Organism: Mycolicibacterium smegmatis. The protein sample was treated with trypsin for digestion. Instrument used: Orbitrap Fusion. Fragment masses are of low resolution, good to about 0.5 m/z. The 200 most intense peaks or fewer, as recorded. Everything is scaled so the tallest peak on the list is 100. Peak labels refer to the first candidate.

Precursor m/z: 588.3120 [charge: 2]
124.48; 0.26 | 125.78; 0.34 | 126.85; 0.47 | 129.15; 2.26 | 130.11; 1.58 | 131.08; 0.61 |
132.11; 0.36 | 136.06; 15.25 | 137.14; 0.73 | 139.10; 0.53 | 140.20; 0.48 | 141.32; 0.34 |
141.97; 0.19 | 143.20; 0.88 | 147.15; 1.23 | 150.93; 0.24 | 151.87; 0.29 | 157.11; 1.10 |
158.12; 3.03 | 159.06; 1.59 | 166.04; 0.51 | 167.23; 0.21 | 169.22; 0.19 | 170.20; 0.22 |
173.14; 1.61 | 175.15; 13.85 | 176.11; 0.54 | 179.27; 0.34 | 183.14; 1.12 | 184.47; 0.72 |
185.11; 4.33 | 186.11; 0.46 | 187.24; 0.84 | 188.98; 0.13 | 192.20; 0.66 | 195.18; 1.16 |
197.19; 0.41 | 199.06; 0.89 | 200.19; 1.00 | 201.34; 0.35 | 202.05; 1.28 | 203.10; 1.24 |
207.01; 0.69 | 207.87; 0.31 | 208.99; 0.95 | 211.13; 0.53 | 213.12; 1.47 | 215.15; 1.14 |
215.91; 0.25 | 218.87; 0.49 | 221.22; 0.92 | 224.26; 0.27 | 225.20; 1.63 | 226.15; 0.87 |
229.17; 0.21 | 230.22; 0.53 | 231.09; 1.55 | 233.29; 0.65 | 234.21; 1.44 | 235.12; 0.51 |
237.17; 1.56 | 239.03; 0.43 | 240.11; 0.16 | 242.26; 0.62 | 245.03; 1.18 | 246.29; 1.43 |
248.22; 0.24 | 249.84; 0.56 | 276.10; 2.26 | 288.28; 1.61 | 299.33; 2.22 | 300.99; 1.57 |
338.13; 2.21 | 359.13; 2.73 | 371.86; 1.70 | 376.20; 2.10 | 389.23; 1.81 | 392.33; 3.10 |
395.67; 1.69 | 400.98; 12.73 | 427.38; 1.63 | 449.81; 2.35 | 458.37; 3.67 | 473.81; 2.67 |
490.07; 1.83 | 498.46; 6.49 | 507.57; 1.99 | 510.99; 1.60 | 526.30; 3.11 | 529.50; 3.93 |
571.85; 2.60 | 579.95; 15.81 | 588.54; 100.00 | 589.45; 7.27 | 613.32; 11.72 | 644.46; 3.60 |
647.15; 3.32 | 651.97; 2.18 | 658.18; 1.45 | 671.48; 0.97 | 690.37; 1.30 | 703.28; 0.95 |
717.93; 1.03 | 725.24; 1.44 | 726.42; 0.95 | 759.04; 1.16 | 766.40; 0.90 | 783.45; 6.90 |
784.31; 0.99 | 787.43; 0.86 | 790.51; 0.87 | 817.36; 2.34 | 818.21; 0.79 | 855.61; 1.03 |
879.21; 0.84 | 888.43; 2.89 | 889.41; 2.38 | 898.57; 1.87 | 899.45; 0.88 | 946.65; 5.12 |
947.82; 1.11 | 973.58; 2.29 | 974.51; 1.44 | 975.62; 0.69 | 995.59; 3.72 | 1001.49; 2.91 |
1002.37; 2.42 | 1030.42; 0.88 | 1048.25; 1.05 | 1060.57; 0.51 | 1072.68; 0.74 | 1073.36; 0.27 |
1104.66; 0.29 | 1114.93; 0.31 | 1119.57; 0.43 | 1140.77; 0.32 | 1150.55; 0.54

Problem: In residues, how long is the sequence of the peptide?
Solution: The peptide has 10 residues.

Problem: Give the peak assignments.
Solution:
* 157.11 = y1-18
* 158.12 = y1-17
* 175.15 = y1
* 233.29 = a2
* 288.28 = y2
* 359.13 = y3
* 376.20 = b3
* 400.98 = y7^2+
* 458.37 = y4
* 529.50 = y5
* 644.46 = y6
* 647.15 = b5
* 783.45 = y7-17
* 784.31 = y7-17 iso1
* 817.36 = b7
* 818.21 = b7 iso1
* 888.43 = b8
* 898.57 = y8-17
* 899.45 = y8-17 iso1
* 995.59 = y9-17
* 1001.49 = b9

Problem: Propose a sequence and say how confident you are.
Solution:
#1 YPDRDAVALR, 99%

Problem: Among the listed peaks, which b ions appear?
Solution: b3, b5, b7, b8 and b9.

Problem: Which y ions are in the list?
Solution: y1, y2, y3, y4, y5, y6 and y7.